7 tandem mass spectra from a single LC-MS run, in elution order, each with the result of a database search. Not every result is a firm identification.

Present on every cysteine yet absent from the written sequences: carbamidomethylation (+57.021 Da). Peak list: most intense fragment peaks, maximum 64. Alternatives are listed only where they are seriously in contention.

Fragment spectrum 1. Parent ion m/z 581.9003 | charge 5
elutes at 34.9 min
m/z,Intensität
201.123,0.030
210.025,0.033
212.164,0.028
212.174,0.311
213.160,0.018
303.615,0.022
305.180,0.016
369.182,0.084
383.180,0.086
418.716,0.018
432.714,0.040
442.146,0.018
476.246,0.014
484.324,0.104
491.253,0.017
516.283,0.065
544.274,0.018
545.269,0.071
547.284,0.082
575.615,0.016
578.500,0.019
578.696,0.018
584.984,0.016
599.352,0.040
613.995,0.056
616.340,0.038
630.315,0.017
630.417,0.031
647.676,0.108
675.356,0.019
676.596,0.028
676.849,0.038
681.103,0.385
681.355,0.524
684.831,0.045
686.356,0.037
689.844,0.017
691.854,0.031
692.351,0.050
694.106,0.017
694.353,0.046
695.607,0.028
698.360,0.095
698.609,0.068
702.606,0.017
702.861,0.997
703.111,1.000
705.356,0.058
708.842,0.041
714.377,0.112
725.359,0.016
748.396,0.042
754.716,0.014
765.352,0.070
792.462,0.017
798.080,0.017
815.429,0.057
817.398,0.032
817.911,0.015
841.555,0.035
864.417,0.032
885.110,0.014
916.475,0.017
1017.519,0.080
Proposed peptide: PSSSRSYVTTSTRTYSLGSALRPSTSR
Confidence: 90%
Other candidates: n/a
Chemical formula: C121H201N39O44
Annotation:
| m/z | ion |
|---|---|
| 547.284 | y5 |
| 516.283 | y10 2+ |
| 616.340 | y12 2+ |
| 748.396 | y14 2+ |
| 584.984 | y16 3+ |
| 613.995 | y17 3+ |
| 647.676 | y18 3+ |
| 681.355 | y19 3+ |
| 714.377 | y20 3+ |
| 765.352 | b7 |
| 383.180 | b7 2+ |
| 864.417 | b8 |
| 432.714 | b8 2+ |
| 686.356 | y6-NH3 |
| 578.500 | parent-NH3 5+ |
| 578.696 | parent-NH3 5+ 13C |

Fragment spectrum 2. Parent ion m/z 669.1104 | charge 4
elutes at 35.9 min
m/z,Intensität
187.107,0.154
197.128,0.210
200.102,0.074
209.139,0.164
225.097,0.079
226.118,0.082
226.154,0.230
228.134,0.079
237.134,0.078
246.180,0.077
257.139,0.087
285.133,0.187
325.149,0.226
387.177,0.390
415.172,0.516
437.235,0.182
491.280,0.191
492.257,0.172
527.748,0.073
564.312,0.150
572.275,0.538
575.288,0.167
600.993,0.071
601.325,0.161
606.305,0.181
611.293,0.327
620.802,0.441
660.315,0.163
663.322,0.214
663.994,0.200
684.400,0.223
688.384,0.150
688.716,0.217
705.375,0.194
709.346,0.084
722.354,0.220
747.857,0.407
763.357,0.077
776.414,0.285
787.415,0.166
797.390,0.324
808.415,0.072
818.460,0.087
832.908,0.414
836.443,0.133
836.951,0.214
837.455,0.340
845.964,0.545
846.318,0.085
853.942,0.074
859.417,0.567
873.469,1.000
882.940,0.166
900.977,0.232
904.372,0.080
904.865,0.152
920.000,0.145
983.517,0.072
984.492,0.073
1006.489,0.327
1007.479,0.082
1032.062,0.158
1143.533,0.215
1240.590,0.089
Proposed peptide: YGGHPVPKFPTRVHVQPAVDTSGVK
Confidence: 99%
Other candidates: n/a
Chemical formula: C122H189N35O33
Annotation:
| m/z | ion |
|---|---|
| 246.180 | y2 |
| 491.280 | y5 |
| 606.305 | y6 |
| 705.375 | y7 |
| 776.414 | y8 |
| 873.469 | y9 |
| 437.235 | y9 2+ |
| 845.964 | y16 2+ |
| 564.312 | y16 3+ |
| 1032.062 | y19 2+ |
| 688.384 | y19 3+ |
| 818.460 | y23 3+ |
| 837.455 | y24 3+ |
| 415.172 | b4 |
| 611.293 | b6 |
| 836.443 | b8 |
| 983.517 | b9 |
| 492.257 | b9 2+ |
| 787.415 | b14 2+ |
| 836.951 | b15 2+ |
| 900.977 | b16 2+ |
| 600.993 | b16 3+ |
| 187.107 | y4-NH3 2+ |
| 984.492 | y10-NH3 |
| 387.177 | a4 |
| 197.128 | int PV |
| 209.139 | int VH-CO |
| 226.118 | int QP |
| 226.154 | int PK |
| 228.134 | int VQ |
| 237.134 | int VH |
| 688.716 | y19 3+ 13C |

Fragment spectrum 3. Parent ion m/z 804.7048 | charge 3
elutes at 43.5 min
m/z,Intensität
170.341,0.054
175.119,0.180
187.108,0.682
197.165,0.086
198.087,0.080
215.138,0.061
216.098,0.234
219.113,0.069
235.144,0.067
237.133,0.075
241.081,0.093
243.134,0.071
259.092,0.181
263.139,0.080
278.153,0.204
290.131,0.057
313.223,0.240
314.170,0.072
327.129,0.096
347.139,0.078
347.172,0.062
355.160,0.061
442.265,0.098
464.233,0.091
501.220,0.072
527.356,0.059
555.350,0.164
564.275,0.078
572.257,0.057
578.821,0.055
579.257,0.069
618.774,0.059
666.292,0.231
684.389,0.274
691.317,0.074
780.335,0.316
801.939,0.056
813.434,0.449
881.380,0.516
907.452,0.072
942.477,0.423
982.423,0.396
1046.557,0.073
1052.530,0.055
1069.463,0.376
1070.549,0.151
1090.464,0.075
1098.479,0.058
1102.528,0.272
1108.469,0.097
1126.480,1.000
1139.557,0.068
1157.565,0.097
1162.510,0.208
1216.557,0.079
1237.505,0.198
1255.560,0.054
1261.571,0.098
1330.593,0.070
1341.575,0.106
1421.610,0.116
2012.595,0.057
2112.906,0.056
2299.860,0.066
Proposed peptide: KIAELEEEQSQGSTTNSDWMK via the M+1 peak
Confidence: 90%
Other candidates: n/a
Chemical formula: C100H159N27O40S
Annotation:
| m/z | ion |
|---|---|
| 278.153 | y2 |
| 464.233 | y3 |
| 579.257 | y4 |
| 290.131 | y4 2+ |
| 666.292 | y5 |
| 780.335 | y6 |
| 881.380 | y7 |
| 982.423 | y8 |
| 1069.463 | y9 |
| 1126.480 | y10 |
| 1341.575 | y12 |
| 313.223 | b3 |
| 442.265 | b4 |
| 555.350 | b5 |
| 684.389 | b6 |
| 813.434 | b7 |
| 942.477 | b8 |
| 1157.565 | b10 |
| 1108.469 | y10-H2O |
| 1237.505 | y11-NH3 |
| 618.774 | y11-H2O 2+ |
| 1052.530 | b9-H2O |
| 1139.557 | b10-H2O |
| 527.356 | a5 |
| 198.087 | int QS-H2O |
| 215.138 | int EL-CO |
| 216.098 | int QS |
| 241.081 | int EE-H2O |
| 243.134 | int EL |
| 259.092 | int EE |
| 314.170 | int IAE |
| 501.220 | int ELEE |

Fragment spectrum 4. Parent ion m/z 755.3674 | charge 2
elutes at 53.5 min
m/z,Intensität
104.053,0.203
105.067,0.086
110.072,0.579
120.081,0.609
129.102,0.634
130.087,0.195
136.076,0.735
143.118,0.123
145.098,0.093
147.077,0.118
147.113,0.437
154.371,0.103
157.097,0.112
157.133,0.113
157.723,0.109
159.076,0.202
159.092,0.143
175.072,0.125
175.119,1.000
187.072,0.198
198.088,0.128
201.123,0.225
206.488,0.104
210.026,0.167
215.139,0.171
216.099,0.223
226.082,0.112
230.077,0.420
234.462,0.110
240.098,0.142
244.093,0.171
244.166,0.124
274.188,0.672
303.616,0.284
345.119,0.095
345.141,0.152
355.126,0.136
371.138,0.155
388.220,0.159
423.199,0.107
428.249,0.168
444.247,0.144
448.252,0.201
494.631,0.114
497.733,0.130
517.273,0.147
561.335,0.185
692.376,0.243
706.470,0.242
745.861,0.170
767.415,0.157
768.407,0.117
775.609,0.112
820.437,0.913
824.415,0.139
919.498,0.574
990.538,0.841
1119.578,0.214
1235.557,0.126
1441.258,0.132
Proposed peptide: SSSQEAVQMLSSVR via the M+1 peak
Confidence: 60%
Other candidates: SSSQ(+0.98)EAVQMLSSVR - 30%
A deamidated peptide is hard to tell from a heavier isotope of the unmodified one.
Annotation under the best match:
| m/z | ion |
|---|---|
| 175.119 | y1 |
| 274.188 | y2 |
| 448.252 | y4 |
| 561.335 | y5 |
| 692.376 | y6 |
| 820.437 | y7 |
| 919.498 | y8 |
| 990.538 | y9 |
| 1119.578 | y10 |
| 175.072 | b2 |
| 1235.557 | b12 |
| 244.093 | b3-H2O |
| 147.077 | a2 |
| 745.861 | parent-H2O 2+ |
| 345.141 | int SQE |
| 104.053 | Imm-M |

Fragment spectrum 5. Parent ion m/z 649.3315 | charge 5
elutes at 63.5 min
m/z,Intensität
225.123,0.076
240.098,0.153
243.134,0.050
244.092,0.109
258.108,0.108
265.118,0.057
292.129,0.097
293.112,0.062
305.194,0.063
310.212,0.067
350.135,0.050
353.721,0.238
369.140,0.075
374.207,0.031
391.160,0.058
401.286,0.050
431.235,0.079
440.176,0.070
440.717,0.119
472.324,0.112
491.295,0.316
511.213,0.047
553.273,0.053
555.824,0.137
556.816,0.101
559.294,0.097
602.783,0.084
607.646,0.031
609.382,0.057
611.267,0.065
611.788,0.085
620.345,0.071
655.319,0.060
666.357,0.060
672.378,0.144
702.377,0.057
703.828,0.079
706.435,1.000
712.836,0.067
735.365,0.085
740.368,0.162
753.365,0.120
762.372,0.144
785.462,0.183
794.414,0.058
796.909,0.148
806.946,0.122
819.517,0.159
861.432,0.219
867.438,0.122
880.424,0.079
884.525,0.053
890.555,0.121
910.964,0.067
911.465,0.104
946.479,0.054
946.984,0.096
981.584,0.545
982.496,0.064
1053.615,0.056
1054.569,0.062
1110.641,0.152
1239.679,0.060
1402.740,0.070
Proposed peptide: HRTQKEIEQEAAVELSQLRDPQHDLDR via the M+1 peak
Confidence: 90%
Other candidates: n/a
Chemical formula: C135H221N45O48
Annotation:
| m/z | ion |
|---|---|
| 655.319 | y5 |
| 880.424 | y7 |
| 440.717 | y7 2+ |
| 740.368 | y12 2+ |
| 796.909 | y13 2+ |
| 861.432 | y14 2+ |
| 910.964 | y15 2+ |
| 607.646 | y15 3+ |
| 946.479 | y16 2+ |
| 911.465 | y15 2+ 13C |
| 946.984 | y16 2+ 13C |

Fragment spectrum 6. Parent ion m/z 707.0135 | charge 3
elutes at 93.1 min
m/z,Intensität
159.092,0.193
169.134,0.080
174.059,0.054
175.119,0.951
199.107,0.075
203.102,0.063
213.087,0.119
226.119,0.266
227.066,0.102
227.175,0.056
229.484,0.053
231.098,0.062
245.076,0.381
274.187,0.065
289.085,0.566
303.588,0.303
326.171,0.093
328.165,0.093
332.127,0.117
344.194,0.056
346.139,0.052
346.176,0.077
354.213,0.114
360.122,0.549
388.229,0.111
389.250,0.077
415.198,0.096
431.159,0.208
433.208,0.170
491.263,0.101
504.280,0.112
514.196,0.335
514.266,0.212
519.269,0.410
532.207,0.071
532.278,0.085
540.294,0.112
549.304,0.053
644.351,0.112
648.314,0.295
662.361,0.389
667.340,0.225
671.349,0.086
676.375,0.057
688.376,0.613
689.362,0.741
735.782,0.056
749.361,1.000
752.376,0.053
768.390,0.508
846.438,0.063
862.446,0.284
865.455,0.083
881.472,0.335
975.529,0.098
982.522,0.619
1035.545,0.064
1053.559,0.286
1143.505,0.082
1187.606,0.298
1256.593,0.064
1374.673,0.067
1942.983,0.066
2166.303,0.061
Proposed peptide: EDFPQKWPDLLTEMVNR via the M+1 peak
Confidence: 90%
Other candidates: n/a
Chemical formula: C95H144N24O29S
Annotation:
| m/z | ion |
|---|---|
| 175.119 | y1 |
| 388.229 | y3 |
| 519.269 | y4 |
| 648.314 | y5 |
| 749.361 | y6 |
| 862.446 | y7 |
| 975.529 | y8 |
| 1187.606 | y10 |
| 245.076 | b2 |
| 1143.505 | b9 |
| 1256.593 | b10 |
| 227.066 | b2-H2O |
| 326.171 | int PDL |
| 354.213 | int PQK |
| 540.294 | int PQKW |
| 752.376 | int PQKWPD |
| 159.092 | Imm-W |

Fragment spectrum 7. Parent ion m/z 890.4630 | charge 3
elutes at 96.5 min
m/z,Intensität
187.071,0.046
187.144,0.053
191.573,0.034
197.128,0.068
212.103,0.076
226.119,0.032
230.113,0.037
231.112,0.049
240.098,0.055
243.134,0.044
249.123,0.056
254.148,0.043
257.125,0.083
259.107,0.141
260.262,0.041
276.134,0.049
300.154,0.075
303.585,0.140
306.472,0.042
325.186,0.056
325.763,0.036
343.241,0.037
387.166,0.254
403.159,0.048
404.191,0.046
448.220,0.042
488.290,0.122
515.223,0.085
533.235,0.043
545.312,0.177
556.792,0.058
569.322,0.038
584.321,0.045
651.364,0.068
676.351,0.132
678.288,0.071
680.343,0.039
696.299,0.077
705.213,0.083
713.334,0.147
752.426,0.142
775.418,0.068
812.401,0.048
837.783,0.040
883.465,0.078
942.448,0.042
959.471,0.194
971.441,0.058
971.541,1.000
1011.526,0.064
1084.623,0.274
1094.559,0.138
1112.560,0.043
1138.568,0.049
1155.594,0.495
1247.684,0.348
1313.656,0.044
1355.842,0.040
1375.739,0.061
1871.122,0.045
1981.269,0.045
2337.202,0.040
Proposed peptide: (+43.01)-M(+15.99)CKILGKEFQQYLPVVMGPLMK
Confidence: 90%
Other candidates: n/a
Chemical formula: C120H197N29O31S4
Annotation:
| m/z | ion |
|---|---|
| 488.290 | y4 |
| 545.312 | y5 |
| 676.351 | y6 |
| 775.418 | y7 |
| 971.541 | y9 |
| 1084.623 | y10 |
| 1247.684 | y11 |
| 1375.739 | y12 |
| 404.191 | int FQQ |
| 533.235 | int EFQQ |

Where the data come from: Sampled organism(s): Homo sapiens. The study tests a serum- and albumin-free culture approach for adipose-derived stem cells (ASCs) and uses it to assess how hypoxia changes the ASC proteome. ASCs from three donors were preconditioned for 24 h at 20 % or 1 % oxygen. Conditioned medium was split into a secretome (>30 kDa) and a peptidome (3–30 kDa) fraction, cell lysates gave the proteome, and each was measured in four biological replicates by label-free LC-MS/MS. Peptides were produced with trypsin as the protease. Fragmentation by HCD.